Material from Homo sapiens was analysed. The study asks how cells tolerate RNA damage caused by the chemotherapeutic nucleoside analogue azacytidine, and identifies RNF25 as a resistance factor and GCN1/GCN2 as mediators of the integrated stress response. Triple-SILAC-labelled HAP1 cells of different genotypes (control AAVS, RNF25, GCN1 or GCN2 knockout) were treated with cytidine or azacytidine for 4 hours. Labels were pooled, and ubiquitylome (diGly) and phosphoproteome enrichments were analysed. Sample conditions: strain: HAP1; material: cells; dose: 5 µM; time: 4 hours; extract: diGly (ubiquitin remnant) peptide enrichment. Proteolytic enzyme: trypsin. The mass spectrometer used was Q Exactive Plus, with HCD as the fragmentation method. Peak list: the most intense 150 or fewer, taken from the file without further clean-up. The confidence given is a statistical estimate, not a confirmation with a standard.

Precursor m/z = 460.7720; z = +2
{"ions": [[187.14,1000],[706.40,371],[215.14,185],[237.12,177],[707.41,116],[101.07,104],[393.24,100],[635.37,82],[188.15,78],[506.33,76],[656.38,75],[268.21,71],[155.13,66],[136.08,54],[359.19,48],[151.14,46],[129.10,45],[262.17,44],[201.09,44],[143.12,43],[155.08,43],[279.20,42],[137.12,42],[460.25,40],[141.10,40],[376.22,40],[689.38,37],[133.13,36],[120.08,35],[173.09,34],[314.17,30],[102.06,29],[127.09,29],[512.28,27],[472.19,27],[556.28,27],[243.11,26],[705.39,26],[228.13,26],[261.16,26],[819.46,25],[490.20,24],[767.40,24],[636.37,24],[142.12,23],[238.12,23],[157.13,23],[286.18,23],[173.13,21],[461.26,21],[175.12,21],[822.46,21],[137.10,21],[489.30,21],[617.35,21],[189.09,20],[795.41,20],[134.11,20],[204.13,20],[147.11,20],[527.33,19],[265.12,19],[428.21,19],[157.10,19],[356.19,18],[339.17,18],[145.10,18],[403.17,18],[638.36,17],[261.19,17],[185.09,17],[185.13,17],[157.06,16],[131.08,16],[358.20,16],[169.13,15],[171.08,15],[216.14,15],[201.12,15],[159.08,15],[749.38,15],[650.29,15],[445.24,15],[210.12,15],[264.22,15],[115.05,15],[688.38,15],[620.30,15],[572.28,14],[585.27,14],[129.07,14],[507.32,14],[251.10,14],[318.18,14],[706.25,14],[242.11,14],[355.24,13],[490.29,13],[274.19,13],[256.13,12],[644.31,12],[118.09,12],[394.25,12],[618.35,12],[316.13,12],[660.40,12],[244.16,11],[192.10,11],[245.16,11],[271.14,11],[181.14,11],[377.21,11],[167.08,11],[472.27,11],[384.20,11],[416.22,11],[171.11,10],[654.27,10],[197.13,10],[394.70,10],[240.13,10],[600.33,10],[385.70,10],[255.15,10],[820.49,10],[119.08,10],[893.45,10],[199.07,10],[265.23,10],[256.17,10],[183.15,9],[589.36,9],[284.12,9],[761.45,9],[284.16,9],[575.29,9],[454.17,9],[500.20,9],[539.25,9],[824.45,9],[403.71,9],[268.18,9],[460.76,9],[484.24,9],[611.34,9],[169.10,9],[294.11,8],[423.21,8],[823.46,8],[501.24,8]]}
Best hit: TLAEINQK(+4)
Posterior probability: 99%
Other possibilities: n/a
PTMs: a SILAC label on K8
Monoisotopic mass: 919.5277 Da
Error: +1.9 ppm
Explained intensity: 56%
Bonds covered: 6 of 7
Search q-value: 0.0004
Source protein: BRCA1-associated RING domain protein 1 (BARD1, Q99728)
Protein positions: 210-217
Precursor neutral mass: 919.529 Da
What each peak is:
151.14: y1
279.20: y2
393.24: y3
506.33: y4
635.37: y5
706.40: y6
215.14: b2
286.18: b3
133.13: y1-H2O
134.11: y1-NH3
261.19: y2-H2O
262.17: y2-NH3
376.22: y3-NH3
489.30: y4-NH3
617.35: y5-H2O
689.38: y6-NH3
197.13: b2-H2O
187.14: a2
157.13: internal LA-CO
173.09: internal AE-CO
185.13: internal LA
201.09: internal AE
228.13: internal IN
243.11: internal NQ
314.17: internal LAE
356.19: internal INQ
428.21: internal AEIN
101.07: imm(Q)
102.06: imm(E)
188.15: a2 iso1
216.14: b2 iso1
394.25: y3 iso1
507.32: y4 iso1
618.35: y5-H2O iso1
636.37: y5 iso1
707.41: y6 iso1